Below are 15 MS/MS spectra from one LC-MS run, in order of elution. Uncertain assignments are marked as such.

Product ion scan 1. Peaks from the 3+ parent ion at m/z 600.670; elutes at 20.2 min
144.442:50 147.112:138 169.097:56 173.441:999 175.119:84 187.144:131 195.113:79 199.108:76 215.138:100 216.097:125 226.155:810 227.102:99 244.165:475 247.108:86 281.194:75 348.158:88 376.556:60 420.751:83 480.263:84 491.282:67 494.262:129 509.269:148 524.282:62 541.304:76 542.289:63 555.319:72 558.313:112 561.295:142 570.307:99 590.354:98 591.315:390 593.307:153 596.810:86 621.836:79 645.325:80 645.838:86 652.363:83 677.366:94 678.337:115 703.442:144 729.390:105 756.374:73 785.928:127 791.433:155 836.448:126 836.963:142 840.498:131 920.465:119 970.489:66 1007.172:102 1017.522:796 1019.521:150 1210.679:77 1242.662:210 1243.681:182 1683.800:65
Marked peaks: 147.112: y1 | 226.155: y2-H2O | 244.165: y2 | 509.269: y9^2+ | 524.282: y14^3+ | 541.304: b5-NH3 | 591.315: y5 | 621.836: y11^2+ | 652.363: int(PKPELS) | 677.366: y12-NH3^2+ | 678.337: y6 | 729.390: y13^2+ | 785.928: y14^2+ | 791.433: y7 | 836.448: y15^2+ | 920.465: y8 | 1017.522: y9 | 1242.662: y11
Proposed peptides:
1) KTISQPKPELSP[Oxidation]YAPK [0.55]

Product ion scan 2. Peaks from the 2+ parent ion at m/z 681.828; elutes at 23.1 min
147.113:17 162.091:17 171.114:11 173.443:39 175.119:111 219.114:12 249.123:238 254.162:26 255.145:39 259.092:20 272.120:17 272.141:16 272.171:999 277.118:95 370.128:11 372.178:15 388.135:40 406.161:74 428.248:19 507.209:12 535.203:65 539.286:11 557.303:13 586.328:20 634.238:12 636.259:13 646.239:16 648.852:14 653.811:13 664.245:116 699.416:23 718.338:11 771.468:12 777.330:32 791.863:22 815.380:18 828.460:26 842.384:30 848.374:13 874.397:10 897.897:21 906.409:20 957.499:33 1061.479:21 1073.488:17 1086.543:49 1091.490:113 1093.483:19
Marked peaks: 175.119: y1 | 249.123: a2 | 254.162: y2-H2O | 255.145: y2-NH3 | 259.092: int(EE) | 272.171: y2 | 277.118: b2 | 372.178: int(EEL) | 388.135: int(EEE) | 406.161: b3 | 428.248: int(LAKD) | 507.209: a4 | 535.203: b4 | 586.328: y5 | 646.239: b5-H2O | 664.245: b5 | 699.416: y6 | 777.330: b6 | 828.460: y7 | 848.374: b7 | 957.499: y8 | 1073.488: b9-H2O | 1086.543: y9 | 1091.490: b9
Proposed peptides:
1) [Delta:H(2)C(2)]-SYEEELAKDPR [0.85]
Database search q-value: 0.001 | From protein: Maltose/maltodextrin-binding periplasmic protein (malE, P0AEX9) | Protein's organism: Escherichia coli

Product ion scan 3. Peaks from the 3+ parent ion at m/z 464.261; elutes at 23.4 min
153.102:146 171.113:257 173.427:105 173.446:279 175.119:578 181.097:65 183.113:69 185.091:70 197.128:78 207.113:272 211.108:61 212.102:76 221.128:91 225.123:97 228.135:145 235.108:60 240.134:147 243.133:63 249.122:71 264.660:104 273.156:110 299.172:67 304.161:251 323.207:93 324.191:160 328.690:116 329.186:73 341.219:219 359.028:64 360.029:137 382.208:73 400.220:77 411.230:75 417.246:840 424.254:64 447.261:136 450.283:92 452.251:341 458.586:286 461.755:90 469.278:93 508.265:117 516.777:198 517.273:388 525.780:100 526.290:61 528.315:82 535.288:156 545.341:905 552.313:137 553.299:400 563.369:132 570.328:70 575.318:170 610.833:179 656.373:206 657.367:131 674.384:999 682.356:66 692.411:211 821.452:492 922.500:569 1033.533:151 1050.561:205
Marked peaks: 171.113: b1 | 175.119: y1 | 221.128: int(TF-CO) | 225.123: b2-NH3 | 228.135: int(VQ) | 243.133: int(LE) | 249.122: int(TF) | 264.660: y4-NH3^2+ | 299.172: int(AVQ) | 304.161: y2 | 323.207: b3-H2O | 324.191: b3-NH3 | 328.690: y5-H2O^2+ | 329.186: y5-NH3^2+ | 341.219: b3 | 400.220: y3-NH3 | 411.230: y6^2+ | 417.246: y3 | 452.251: b4-NH3 | 458.586: prec-NH3^3+ | 461.755: y7^2+ | 469.278: b4 | 516.777: y8-H2O^2+ | 517.273: y8-NH3^2+ | 525.780: y8^2+ | 528.315: y4-NH3 | 545.341: y4 | 552.313: b5-H2O | 553.299: b5-NH3 | 570.328: b5 | 575.318: y9^2+ | 610.833: y10^2+ | 656.373: y5-H2O | 674.384: y5 | 821.452: y6 | 922.500: y7 | 1033.533: y8-NH3 | 1050.561: y8
Proposed peptides:
1) [Acetyl]-KAVQTFEKLER [0.90]
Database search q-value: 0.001 | From protein: Polyribonucleotide nucleotidyltransferase (pnp, Q18BI4) | Protein's organism: Clostridioides difficile

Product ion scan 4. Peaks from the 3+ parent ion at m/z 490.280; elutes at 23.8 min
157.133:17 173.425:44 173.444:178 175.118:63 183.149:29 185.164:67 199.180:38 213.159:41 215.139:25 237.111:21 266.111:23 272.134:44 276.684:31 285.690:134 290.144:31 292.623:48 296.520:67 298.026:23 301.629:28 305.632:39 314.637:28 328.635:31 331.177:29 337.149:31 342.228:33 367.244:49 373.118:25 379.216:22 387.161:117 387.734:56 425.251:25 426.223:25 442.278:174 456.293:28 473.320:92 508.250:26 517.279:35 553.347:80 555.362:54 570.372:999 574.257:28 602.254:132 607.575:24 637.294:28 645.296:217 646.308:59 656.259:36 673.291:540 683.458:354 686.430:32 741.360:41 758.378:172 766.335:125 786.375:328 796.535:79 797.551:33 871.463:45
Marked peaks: 272.134: b2 | 285.690: y5^2+ | 292.623: b5-H2O^2+ | 301.629: b5^2+ | 328.635: b6-NH3^2+ | 337.149: b6^2+ | 342.228: y6^2+ | 367.244: int(PLR) | 387.161: b3 | 456.293: y4-NH3 | 473.320: y4 | 553.347: y5-NH3 | 570.372: y5 | 574.257: a5 | 602.254: b5 | 645.296: a6 | 656.259: b6-NH3 | 673.291: b6 | 683.458: y6 | 758.378: a7 | 786.375: b7 | 796.535: y7
Proposed peptides:
1) DRN[Deamidated]SQAILPLRGK [0.95]
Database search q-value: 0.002 | From protein: DNA gyrase subunit B (gyrB, Q18C89) | Protein's organism: Clostridioides difficile

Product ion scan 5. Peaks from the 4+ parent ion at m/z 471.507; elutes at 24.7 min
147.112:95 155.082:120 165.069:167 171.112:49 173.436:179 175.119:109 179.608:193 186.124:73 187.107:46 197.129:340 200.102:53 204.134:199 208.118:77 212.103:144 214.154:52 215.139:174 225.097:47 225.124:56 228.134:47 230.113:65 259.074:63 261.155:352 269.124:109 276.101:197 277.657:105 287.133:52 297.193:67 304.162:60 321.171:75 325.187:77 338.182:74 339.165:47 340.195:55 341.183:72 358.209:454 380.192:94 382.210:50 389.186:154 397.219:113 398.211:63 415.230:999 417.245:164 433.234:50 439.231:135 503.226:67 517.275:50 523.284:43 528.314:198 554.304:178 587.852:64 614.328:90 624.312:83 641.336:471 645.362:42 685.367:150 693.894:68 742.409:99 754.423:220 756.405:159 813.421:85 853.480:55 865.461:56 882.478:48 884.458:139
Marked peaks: 175.119: y1 | 215.139: a2 | 225.124: b2-H2O | 277.657: y4^2+ | 287.133: y2-NH3 | 304.162: y2 | 321.171: y5^2+ | 338.182: int(ISH) | 380.192: int(HIE) | 417.245: y3 | 433.234: y7-NH3^2+ | 554.304: y4 | 624.312: b6-H2O | 641.336: y5 | 754.423: y6 | 882.478: y7
Proposed peptides:
1) ELAGDRITAAQISHIER as its M+3 isotope [0.90]
From protein: Transcriptional regulator, TPR family (CD630_36680, Q181S0) | Protein's organism: Clostridioides difficile

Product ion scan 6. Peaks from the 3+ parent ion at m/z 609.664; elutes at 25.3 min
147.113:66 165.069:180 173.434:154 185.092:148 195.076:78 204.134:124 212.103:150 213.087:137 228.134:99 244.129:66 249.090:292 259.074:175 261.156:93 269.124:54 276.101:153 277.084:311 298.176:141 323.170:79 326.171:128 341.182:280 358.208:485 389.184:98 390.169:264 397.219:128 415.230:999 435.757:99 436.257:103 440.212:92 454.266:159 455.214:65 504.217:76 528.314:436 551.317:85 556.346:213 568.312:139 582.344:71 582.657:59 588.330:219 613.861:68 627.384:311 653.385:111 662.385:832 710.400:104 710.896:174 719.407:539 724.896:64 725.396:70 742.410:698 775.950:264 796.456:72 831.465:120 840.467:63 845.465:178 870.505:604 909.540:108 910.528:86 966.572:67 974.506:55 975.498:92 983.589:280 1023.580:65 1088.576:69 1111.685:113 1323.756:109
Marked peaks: 147.113: y1 | 204.134: y2 | 212.103: int(NP) | 213.087: b2-CH4SO | 228.134: int(IN) | 244.129: y3-NH3 | 249.090: a2 | 259.074: b2-H2O | 261.156: y3 | 269.124: int(GPGG) | 277.084: b2 | 326.171: b3-CH4SO | 341.182: y4-NH3 | 358.208: y4 | 390.169: b3 | 415.230: y5 | 435.757: y9^2+ | 436.257: y9^2+ isotope | 440.212: b4-CH4SO | 454.266: int(PDKI) | 504.217: b4 | 528.314: y6 | 556.346: y11^2+ | 588.330: prec-CH4SO^3+ | 613.861: y12^2+ | 627.384: y7 | 653.385: y13-H2O^2+ | 662.385: y13^2+ | 710.400: y14-H2O^2+ | 710.896: y14-NH3^2+ | 719.407: y14^2+ | 742.410: y8 | 775.950: y15^2+ | 831.465: y16-H2O^2+ | 840.467: y16^2+ | 870.505: y9 | 983.589: y10 | 1111.685: y11 | 1323.756: y13
Proposed peptides:
1) M[Oxidation]Q[Deamidated]INPDKIKDVIGPGGK [0.80]
2) M[Oxidation]QINPDKIKDVIGPGGK as its M+1 isotope [0.20]
From protein: Polyribonucleotide nucleotidyltransferase (pnp, Q18BI4) | Protein's organism: Clostridioides difficile

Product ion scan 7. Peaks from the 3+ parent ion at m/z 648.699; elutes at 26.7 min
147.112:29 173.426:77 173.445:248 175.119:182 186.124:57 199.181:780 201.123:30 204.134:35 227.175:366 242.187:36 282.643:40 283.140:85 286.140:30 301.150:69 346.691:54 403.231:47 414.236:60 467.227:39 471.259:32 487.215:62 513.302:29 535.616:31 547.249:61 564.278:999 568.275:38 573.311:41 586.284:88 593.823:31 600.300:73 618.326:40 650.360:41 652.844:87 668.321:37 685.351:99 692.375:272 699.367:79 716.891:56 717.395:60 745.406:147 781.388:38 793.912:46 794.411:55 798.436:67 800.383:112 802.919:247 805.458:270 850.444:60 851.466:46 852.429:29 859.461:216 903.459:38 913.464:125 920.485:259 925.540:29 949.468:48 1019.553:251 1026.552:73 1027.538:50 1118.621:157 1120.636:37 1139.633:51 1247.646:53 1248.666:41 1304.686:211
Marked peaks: 175.119: y1 | 186.124: int(GK) | 199.181: a2 | 227.175: b2 | 242.187: int(IK) | 282.643: y4^2+ | 286.140: int(LN[Deamidated]G) | 301.150: int(N[Deamidated]GK) | 346.691: y5^2+ | 403.231: y6^2+ | 414.236: int(LN[Deamidated]GK) | 467.227: y3 | 535.616: y14^3+ | 547.249: y4-NH3 | 564.278: y4 | 573.311: y15^3+ | 652.844: y11^2+ | 692.375: y5 | 716.891: y12^2+ | 717.395: y12^2+ isotope | 745.406: y13^2+ | 793.912: y14-H2O^2+ | 794.411: y14-NH3^2+ | 802.919: y14^2+ | 805.458: y6 | 859.461: y15^2+ | 903.459: y7-NH3 | 920.485: y7 | 925.540: b9 | 1019.553: y8 | 1118.621: y9 | 1139.633: b11 | 1304.686: y11
Proposed peptides:
1) IILN[Deamidated]GKGEVVDIKPYER [0.99]
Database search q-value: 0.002 | From protein: Ribonuclease R (rnr, Q185A2) | Protein's organism: Clostridioides difficile

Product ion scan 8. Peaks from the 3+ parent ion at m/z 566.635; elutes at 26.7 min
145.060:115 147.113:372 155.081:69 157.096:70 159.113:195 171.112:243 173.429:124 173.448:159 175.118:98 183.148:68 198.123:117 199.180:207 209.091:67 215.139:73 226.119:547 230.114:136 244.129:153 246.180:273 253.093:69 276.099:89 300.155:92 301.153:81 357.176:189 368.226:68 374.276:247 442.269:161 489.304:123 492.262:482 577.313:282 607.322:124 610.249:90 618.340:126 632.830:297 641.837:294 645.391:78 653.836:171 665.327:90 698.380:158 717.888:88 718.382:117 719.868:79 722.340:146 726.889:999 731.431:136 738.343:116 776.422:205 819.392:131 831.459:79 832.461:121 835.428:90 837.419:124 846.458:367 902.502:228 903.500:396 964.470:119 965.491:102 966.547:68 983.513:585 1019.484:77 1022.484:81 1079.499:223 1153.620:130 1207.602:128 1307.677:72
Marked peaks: 145.060: b2 | 147.113: y1 | 157.096: int(VG) | 171.112: int(GL) | 226.119: b3-H2O | 244.129: b3 | 246.180: y2 | 253.093: int(HD) | 300.155: int(GLE) | 301.153: b4 | 357.176: int(GLEG) | 374.276: y3 | 489.304: y4 | 492.262: y8^2+ | 577.313: y10^2+ | 618.340: y5 | 632.830: y11-H2O^2+ | 641.837: y11^2+ | 698.380: y12^2+ | 717.888: y13-H2O^2+ | 718.382: y13-NH3^2+ | 726.889: y13^2+ | 731.431: y6 | 776.422: y14^2+ | 846.458: y7 | 983.513: y8 | 1153.620: y10 | 1207.602: b12
Proposed peptides:
1) GSVGLEGIHDIEDKVK as its M+2 isotope [0.99]
From protein: Endonuclease MutS2 (mutS2, Q189Q3) | Protein's organism: Clostridioides difficile

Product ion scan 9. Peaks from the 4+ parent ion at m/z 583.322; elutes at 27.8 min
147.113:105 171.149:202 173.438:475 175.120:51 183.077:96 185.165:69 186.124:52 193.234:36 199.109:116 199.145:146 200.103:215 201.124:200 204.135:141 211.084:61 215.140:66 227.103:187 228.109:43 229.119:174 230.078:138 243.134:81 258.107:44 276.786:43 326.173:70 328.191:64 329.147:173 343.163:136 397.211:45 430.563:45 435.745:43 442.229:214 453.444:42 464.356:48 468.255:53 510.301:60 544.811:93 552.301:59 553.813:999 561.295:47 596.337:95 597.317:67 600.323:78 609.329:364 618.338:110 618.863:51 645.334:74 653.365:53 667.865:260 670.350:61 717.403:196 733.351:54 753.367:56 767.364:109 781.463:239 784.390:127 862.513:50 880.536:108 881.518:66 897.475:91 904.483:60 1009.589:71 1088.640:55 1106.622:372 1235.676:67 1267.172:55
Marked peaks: 147.113: y1 | 171.149: int(VV-CO) | 183.077: b2-NH3 | 186.124: y2-H2O | 199.109: int(EP-CO) | 199.145: int(VV) | 200.103: b2 | 201.124: int(IN[Deamidated]-CO) | 204.135: y2 | 215.140: int(EL-CO) | 227.103: int(EP) | 229.119: int(IN[Deamidated]) | 230.078: int(N[Deamidated]N) | 243.134: int(EL) | 258.107: int(QE) | 326.173: int(VEP) | 329.147: b3 | 343.163: int(IN[Deamidated]N) | 442.229: b4 | 544.811: y10-H2O^2+ | 553.813: y10^2+ | 596.337: y5 | 609.329: y11-H2O^2+ | 618.338: y11^2+ | 667.865: y12^2+ | 670.350: b6 | 717.403: y13^2+ | 767.364: b7-NH3 | 781.463: y7 | 784.390: b7 | 862.513: y8-H2O | 880.536: y8 | 897.475: b8 | 1106.622: y10 | 1235.676: y11
Proposed peptides:
1) AQELIN[Deamidated]NIVVEPEVGKTYKGK [0.60]
2) AQELINN[Deamidated]IVVEPEVGKTYKGK [0.35]
From protein: Polyribonucleotide nucleotidyltransferase (pnp, Q18BI4) | Protein's organism: Clostridioides difficile

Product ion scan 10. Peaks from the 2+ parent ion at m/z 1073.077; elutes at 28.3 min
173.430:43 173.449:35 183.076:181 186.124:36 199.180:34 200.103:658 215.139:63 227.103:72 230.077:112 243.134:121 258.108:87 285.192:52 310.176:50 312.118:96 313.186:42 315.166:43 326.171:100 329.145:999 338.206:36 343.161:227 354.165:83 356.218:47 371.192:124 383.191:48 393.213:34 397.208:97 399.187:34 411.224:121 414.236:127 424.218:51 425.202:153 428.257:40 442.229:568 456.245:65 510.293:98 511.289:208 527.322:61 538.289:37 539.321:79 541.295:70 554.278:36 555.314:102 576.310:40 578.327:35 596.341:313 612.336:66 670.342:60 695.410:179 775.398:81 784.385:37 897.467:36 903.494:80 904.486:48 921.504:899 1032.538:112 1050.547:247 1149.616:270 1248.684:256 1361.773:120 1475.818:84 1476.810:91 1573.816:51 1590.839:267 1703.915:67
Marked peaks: 183.076: b2-NH3 | 186.124: int(GK) | 200.103: b2 | 215.139: int(EL-CO) | 227.103: int(EP) | 230.077: int(N[Deamidated]N) | 243.134: int(EL) | 258.108: int(QE) | 285.192: int(VGK) | 310.176: y2 | 312.118: b3-NH3 | 326.171: int(VEP) | 329.145: b3 | 338.206: int(ELI-H2O) | 343.161: int(IN[Deamidated]N) | 356.218: int(ELI) | 371.192: int(QEL) | 383.191: int(PEVG) | 393.213: y3-H2O | 411.224: y3 | 414.236: a4 | 424.218: b4-H2O | 425.202: b4-NH3 | 442.229: b4 | 456.245: int(LIN[Deamidated]N) | 511.289: int(PEVGK) | 527.322: a5 | 538.289: b5-NH3 | 539.321: y4 | 555.314: b5 | 578.327: y5-H2O | 596.341: y5 | 612.336: int(PEVGKT) | 670.342: b6 | 695.410: y6 | 784.385: b7 | 897.467: b8 | 903.494: y8-H2O | 904.486: y8-NH3 | 921.504: y8 | 1032.538: y9-H2O | 1050.547: y9 | 1149.616: y10 | 1248.684: y11 | 1361.773: y12 | 1475.818: y13 | 1476.810: y13 isotope | 1573.816: y14-NH3 | 1590.839: y14 | 1703.915: y15
Proposed peptides:
1) AQELIN[Deamidated]NIVVEPEVGKTYK [0.95]
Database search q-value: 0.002 | From protein: Polyribonucleotide nucleotidyltransferase (pnp, Q18BI4) | Protein's organism: Clostridioides difficile

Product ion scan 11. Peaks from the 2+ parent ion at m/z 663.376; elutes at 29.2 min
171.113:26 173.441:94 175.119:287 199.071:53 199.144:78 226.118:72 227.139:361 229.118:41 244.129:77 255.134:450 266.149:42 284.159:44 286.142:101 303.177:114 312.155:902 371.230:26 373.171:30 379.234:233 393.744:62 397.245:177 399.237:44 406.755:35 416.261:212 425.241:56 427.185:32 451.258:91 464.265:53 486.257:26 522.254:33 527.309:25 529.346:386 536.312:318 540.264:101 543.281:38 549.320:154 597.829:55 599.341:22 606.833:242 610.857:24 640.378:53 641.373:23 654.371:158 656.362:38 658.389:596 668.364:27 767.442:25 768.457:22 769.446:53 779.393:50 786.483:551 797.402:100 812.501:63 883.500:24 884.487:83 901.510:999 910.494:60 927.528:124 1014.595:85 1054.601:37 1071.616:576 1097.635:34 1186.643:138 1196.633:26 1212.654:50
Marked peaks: 171.113: int(GI) | 175.119: y1 | 227.139: a2 | 229.118: int(ID) | 244.129: int(DK) | 255.134: b2 | 284.159: a3 | 286.142: int(DGI) | 303.177: y2 | 312.155: b3 | 371.230: int(KEI) | 373.171: int(DKE) | 393.744: y6^2+ | 397.245: a4 | 399.237: y3-NH3 | 416.261: y3 | 425.241: b4 | 451.258: y7^2+ | 486.257: int(IDKE) | 522.254: b5-H2O | 527.309: y9-H2O^2+ | 529.346: y4 | 536.312: y9^2+ | 540.264: b5 | 640.378: y5-H2O | 654.371: prec-H2O^2+ | 658.389: y5 | 668.364: b6 | 779.393: b7-H2O | 786.483: y6 | 797.402: b7 | 883.500: y7-H2O | 884.487: y7-NH3 | 901.510: y7 | 910.494: b8 | 1014.595: y8 | 1071.616: y9 | 1186.643: y10
Proposed peptides:
1) [Delta:H(2)C(2)]-IDGIDKEILQR [0.75]

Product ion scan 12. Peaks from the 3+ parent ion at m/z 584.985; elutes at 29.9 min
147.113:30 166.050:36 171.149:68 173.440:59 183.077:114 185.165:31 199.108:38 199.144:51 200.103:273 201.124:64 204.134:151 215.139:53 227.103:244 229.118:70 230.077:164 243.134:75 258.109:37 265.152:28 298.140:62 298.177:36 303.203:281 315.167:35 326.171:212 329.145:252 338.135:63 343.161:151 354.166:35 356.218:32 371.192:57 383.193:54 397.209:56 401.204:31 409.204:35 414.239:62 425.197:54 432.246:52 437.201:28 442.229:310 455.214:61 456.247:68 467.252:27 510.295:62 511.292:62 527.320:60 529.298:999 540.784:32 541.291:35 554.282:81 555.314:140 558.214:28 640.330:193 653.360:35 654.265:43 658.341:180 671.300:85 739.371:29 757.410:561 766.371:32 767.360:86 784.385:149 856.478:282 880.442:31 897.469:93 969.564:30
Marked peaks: 147.113: y1 | 171.149: int(VV-CO) | 183.077: b2-NH3 | 199.108: int(EP-CO) | 199.144: int(VV) | 200.103: b2 | 201.124: int(N[Deamidated]I-CO) | 204.134: y2 | 215.139: int(EL-CO) | 227.103: int(EP) | 229.118: int(N[Deamidated]I) | 230.077: int(NN[Deamidated]) | 243.134: int(EL) | 258.109: int(QE) | 265.152: y5^2+ | 303.203: y3 | 326.171: int(VEP) | 329.145: b3 | 343.161: int(INN[Deamidated]) | 356.218: int(ELI) | 371.192: int(QEL) | 383.193: int(PEVG) | 414.239: y4-H2O | 432.246: y4 | 442.229: b4 | 455.214: int(VEPE) | 456.247: int(LINN[Deamidated]) | 511.292: y5-H2O | 527.320: a5 | 529.298: y5 | 555.314: b5 | 640.330: y6-H2O | 658.341: y6 | 757.410: y7 | 766.371: b7-H2O | 767.360: b7-NH3 | 784.385: b7 | 856.478: y8 | 880.442: b8-NH3 | 897.469: b8 | 969.564: y9
Proposed peptides:
1) AQELINN[Deamidated]IVVEPEVGK [0.55]
2) AQELIN[Deamidated]NIVVEPEVGK [0.45]
From protein: Polyribonucleotide nucleotidyltransferase (pnp, Q18BI4) | Protein's organism: Clostridioides difficile

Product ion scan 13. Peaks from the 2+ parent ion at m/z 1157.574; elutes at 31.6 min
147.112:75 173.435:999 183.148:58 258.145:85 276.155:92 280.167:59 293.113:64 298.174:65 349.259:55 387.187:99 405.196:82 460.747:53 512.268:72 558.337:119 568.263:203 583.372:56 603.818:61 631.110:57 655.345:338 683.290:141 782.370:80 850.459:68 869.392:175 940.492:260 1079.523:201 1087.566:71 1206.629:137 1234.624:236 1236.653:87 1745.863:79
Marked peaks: 147.112: y1 | 258.145: y2-H2O | 276.155: y2 | 280.167: int(PLS-H2O) | 293.113: int(YE) | 298.174: int(PLS) | 387.187: y3-H2O | 405.196: y3 | 568.263: y4 | 655.345: b6 | 683.290: y5 | 782.370: y6 | 869.392: y7 | 940.492: b9 | 1079.523: y9 | 1087.566: b10 | 1206.629: a11 | 1234.624: b11 | 1745.863: b16
Proposed peptides:
1) SAKPRDGIDFFPLSVDYEEK as its M+1 isotope [0.99]
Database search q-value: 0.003 | From protein: Polyribonucleotide nucleotidyltransferase (pnp, Q18BI4) | Protein's organism: Clostridioides difficile

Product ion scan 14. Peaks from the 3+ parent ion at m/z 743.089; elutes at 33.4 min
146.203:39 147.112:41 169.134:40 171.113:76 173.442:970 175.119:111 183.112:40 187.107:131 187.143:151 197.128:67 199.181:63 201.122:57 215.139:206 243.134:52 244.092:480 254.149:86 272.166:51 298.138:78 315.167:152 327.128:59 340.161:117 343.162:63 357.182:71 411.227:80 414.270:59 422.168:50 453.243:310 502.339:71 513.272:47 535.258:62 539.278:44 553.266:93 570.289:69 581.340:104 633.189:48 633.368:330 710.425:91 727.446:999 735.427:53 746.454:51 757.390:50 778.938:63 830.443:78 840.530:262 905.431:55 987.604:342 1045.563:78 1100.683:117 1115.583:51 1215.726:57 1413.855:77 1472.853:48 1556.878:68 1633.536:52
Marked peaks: 147.112: y1 | 244.092: b3 | 315.167: a4 | 340.161: int(PQN) | 343.162: b4 | 453.243: int(IPQN) | 502.339: y4 | 539.278: b6-H2O | 581.340: int(PQNLK) | 710.425: y6-NH3 | 727.446: y6 | 735.427: y13^2+ | 778.938: y14^2+ | 840.530: y7 | 987.604: y8 | 1100.683: y9 | 1556.878: y14
Proposed peptides:
1) GADVTLISGPTNLFIPQNLKK as its M+1 isotope [0.99]
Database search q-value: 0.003 | From protein: Coenzyme A biosynthesis bifunctional protein CoaBC (coaBC, Q182S7) | Protein's organism: Clostridioides difficile

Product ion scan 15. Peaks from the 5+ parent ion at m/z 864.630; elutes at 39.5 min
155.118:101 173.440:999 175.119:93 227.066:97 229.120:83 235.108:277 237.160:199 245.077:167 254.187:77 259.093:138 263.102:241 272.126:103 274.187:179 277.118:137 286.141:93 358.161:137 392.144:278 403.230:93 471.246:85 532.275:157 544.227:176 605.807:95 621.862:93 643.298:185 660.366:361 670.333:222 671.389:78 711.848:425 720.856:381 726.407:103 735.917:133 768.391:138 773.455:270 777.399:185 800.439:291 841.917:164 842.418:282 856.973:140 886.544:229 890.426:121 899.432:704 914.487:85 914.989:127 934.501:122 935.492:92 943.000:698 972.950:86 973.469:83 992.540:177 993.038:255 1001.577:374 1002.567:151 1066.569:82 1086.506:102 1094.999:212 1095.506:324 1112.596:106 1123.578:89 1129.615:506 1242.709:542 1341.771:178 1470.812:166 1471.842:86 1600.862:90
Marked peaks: 175.119: y1 | 227.066: int(ED-H2O) | 229.120: int(DI) | 235.108: int(DF-CO) | 237.160: b2-NH3 | 245.077: int(ED) | 254.187: b2 | 259.093: int(EE) | 263.102: int(DF) | 272.126: int(VGD) | 274.187: y2 | 277.118: int(FE) | 286.141: int(GDI) | 358.161: int(LED) | 392.144: int(EDF) | 403.230: y3 | 471.246: int(IEEV) | 532.275: y4 | 605.807: b10^2+ | 621.862: y10^2+ | 660.366: y5 | 670.333: b11^2+ | 671.389: y11^2+ | 711.848: b12-H2O^2+ | 720.856: b12^2+ | 726.407: b6 | 735.917: y12^2+ | 768.391: b13-H2O^2+ | 773.455: y6 | 777.399: b13^2+ | 800.439: y13^2+ | 841.917: b14^2+ | 842.418: b14^2+ isotope | 856.973: y14^2+ | 886.544: y7 | 890.426: b15-H2O^2+ | 899.432: b15^2+ | 914.487: y15^2+ | 914.989: y15^2+ isotope | 934.501: b8 | 943.000: y16^2+ | 972.950: b16^2+ | 992.540: y17^2+ | 993.038: y17^2+ isotope | 1001.577: y8 | 1086.506: b18-NH3^2+ | 1094.999: b18^2+ | 1095.506: b18^2+ isotope | 1112.596: y9-NH3 | 1123.578: y19^2+ | 1129.615: y9 | 1242.709: y10 | 1341.771: y11 | 1470.812: y12
Proposed peptides:
1) [Delta:H(2)C(2)]-VKEETLAHFEETLEDFEDFVGDIEEVLQDIIKEEVR [0.80]

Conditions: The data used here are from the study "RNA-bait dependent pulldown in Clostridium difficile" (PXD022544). The material is from Clostridioides difficile 630. The sample: strain: 630; material: cell lysate; extract: RNA-bait pull-down eluate (streptavidin beads). Digestion enzyme: trypsin. Instrument: Orbitrap Fusion, HCD.